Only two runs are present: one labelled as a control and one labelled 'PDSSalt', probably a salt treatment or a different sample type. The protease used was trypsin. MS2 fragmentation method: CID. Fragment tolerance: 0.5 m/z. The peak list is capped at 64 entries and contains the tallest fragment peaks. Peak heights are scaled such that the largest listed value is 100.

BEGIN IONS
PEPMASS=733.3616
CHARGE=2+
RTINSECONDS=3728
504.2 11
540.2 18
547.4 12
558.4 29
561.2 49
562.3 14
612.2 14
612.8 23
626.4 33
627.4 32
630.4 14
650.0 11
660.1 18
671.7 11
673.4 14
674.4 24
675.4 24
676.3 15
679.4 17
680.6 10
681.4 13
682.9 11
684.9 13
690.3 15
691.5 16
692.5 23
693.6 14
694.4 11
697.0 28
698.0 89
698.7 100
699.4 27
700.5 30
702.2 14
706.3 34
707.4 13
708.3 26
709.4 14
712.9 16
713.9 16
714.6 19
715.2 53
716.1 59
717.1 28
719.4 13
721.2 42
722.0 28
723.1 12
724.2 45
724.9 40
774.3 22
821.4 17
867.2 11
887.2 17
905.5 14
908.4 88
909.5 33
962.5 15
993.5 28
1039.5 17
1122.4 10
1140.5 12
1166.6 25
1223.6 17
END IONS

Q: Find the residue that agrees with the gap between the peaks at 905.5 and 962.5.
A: The separation is 57.0, consistent with glycine (G) at residue mass 57.0.

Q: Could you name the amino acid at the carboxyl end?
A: Arginine [R].

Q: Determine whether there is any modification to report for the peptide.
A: No, nothing to report.

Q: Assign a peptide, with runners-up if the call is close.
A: {"EITEGDFLGEVTR": 0.99}

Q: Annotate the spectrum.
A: {"y4": 504.2, "y5": 561.2, "y5 iso1": 562.3, "y6": 674.4, "parent-H2O++": 724.2, "b7-H2O": 774.3, "y7": 821.4, "b8": 905.5, "b9": 962.5, "y9": 993.5, "y10": 1122.4, "y11": 1223.6}

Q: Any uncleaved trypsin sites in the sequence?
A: Zero missed sites.

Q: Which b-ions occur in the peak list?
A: b8 and b9.